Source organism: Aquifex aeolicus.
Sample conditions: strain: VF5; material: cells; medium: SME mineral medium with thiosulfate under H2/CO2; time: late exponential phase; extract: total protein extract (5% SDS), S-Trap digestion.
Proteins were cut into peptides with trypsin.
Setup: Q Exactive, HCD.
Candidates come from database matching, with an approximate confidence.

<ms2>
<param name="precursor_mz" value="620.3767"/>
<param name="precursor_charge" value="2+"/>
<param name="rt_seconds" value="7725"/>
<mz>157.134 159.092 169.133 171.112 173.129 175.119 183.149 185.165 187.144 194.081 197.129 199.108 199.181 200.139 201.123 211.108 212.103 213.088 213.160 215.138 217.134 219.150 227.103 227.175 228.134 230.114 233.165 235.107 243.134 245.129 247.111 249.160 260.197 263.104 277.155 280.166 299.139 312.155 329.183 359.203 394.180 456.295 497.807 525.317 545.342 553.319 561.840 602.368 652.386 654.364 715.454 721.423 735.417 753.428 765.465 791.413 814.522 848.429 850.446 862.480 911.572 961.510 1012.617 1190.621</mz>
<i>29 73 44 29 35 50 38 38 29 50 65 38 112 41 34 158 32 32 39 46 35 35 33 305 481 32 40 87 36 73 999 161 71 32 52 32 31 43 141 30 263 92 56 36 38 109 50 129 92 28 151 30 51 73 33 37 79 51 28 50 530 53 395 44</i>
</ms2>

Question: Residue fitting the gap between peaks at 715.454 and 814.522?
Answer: The difference is 99.068, which corresponds to valine (V), residue mass 99.068.

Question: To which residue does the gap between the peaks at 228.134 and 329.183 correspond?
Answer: They sit 101.049 apart, and that matches threonine (T) (residue mass 101.048).

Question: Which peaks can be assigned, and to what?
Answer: y2 (260.197) | y4 (545.342) | y5 (602.368) | y6 (715.454) | y7 (814.522) | y8 (911.572) | y8++ (456.295) | y9 (1012.617) | b2 (228.134) | b3 (329.183) | y9-H2O++ (497.807) | y10-H2O++ (561.840) | b2-NH3 (211.108) | b3-NH3 (312.155) | a2 (200.139) | internal-PV-CO (169.133) | internal-LG (171.112) | internal-VL-CO (185.165) | internal-PV (197.129) | internal-TP (199.108) | internal-QT-H2O (212.103) | internal-VL (213.160) | internal-QT (230.114) | internal-PVLGWV (652.386) | Imm-W (159.092)

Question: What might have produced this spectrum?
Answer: VQTPVLGWVIK [secure, 99%]

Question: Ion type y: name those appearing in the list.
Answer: y2, y4, y5, y6, y7, y8 and y9.